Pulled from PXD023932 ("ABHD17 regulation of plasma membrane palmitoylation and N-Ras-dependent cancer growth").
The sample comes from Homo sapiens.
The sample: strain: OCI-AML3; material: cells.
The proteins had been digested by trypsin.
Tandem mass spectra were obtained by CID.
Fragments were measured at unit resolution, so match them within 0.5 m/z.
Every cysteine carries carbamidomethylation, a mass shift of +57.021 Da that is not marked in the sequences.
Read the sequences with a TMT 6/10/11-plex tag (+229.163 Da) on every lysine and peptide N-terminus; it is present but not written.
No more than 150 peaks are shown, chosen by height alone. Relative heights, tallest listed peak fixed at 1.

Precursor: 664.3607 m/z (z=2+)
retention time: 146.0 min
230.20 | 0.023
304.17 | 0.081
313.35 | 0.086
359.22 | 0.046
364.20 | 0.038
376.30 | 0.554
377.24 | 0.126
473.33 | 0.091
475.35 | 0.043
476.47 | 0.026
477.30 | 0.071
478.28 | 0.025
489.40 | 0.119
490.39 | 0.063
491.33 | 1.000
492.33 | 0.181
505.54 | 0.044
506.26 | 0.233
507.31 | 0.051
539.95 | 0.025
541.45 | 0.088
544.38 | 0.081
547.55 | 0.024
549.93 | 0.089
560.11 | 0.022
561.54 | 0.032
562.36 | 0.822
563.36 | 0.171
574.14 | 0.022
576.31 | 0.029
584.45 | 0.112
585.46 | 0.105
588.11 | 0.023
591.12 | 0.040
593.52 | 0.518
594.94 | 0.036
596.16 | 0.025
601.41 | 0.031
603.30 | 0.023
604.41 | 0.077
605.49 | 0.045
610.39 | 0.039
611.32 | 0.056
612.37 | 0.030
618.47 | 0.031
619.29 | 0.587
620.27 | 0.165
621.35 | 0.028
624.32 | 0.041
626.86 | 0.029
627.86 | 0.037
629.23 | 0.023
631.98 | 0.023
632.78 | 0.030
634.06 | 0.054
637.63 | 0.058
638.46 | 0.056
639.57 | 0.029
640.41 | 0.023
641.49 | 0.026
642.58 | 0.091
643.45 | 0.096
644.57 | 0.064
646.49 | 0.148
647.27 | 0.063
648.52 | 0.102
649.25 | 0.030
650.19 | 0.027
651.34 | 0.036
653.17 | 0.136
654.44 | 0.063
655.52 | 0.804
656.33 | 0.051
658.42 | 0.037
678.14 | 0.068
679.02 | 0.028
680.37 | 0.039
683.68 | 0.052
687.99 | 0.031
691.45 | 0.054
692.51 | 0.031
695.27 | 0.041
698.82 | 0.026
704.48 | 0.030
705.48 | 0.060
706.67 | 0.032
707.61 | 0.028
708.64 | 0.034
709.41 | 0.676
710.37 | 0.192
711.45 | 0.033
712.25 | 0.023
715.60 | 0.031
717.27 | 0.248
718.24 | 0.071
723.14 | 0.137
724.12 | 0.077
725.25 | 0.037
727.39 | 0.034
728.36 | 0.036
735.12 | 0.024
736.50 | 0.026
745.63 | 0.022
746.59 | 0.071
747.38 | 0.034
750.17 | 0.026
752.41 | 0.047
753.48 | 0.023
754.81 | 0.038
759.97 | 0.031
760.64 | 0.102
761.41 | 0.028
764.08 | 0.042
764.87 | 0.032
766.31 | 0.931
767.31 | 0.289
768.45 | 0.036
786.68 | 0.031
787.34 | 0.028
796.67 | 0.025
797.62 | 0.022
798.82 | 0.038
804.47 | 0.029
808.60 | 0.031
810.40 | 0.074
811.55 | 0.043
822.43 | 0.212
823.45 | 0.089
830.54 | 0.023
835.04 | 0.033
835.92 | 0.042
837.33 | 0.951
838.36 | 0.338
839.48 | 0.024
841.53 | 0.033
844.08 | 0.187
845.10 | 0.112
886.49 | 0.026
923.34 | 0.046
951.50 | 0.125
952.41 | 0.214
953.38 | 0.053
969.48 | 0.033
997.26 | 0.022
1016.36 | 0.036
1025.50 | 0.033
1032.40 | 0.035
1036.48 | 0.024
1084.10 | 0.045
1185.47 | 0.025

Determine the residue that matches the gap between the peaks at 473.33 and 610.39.
Observed difference: 137.06. Matching residue: histidine (H). Residue mass: 137.06.

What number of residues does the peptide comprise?
Peptide length = 7 residues.

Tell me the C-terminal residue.
Lysine, written K.

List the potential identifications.
ENHNNNK (confidence 0.90)

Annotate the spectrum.
  376.30 y1
  377.24 y1 M+1
  473.33 b2
  604.41 y3
  610.39 b3
  655.52 parent-H2O²⁺
  952.41 b6
  953.38 b6 M+1
  969.48 y6

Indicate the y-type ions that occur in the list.
y1, y3 and y6.

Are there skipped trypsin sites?
None present.